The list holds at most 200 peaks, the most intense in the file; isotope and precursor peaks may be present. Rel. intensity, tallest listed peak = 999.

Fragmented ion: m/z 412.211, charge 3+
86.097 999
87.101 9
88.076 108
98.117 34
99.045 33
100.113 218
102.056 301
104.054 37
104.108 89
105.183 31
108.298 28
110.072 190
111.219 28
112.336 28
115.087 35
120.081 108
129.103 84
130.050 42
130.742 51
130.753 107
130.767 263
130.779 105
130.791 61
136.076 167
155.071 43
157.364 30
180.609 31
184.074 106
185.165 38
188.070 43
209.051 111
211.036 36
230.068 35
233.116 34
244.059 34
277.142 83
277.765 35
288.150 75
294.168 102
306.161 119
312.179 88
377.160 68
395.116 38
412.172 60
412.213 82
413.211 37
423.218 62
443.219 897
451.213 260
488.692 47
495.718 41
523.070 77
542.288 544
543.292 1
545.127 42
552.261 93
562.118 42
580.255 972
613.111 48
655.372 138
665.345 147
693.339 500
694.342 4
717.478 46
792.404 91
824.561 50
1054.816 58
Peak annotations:
306.161: y2 +RM
443.219: y3 +H
542.288: y4 +V
655.372: y5 +L
288.150: b2 +RM
451.213: b3 +Y
580.255: b4 +E
693.339: b5 +L
792.404: b6 +V
423.218: a3
552.261: a4
665.345: a5
412.213: p(3+)
294.168: internal-HR
86.097: L/I immonium
102.056: E immonium
104.054: M immonium
110.072: H immonium
136.076: Y immonium
87.101: L/I immonium iso1
543.292: y4 iso1
694.342: b5 iso1
Possible identities:
1. RMYELVHRM	secure
Modified residues: none; Formula: C53H87N17O13S2; Calculated monoisotopic mass: 1233.6111 Da; Matched intensity: 67%; Source protein: mRNA export factor GLE1 (GLE1, Q53GS7); Species: Homo sapiens; Stretches of unproven order: R1-M2, R8-M9

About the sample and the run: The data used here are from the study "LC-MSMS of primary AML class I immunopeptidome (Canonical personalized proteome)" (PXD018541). Organism: Homo sapiens. About 98 million thawed leukemic blasts were snap-frozen. MHC class I peptides were immunopurified and analysed by label-free LC-MS/MS on a Q Exactive HF, mostly in two technical replicates per sample. Recorded for this sample: material: leukemic blasts; clinical group: acute myeloid leukemia; extract: MHC class I peptides. Digestion enzyme: none used. Note that the instrument was Q Exactive HF.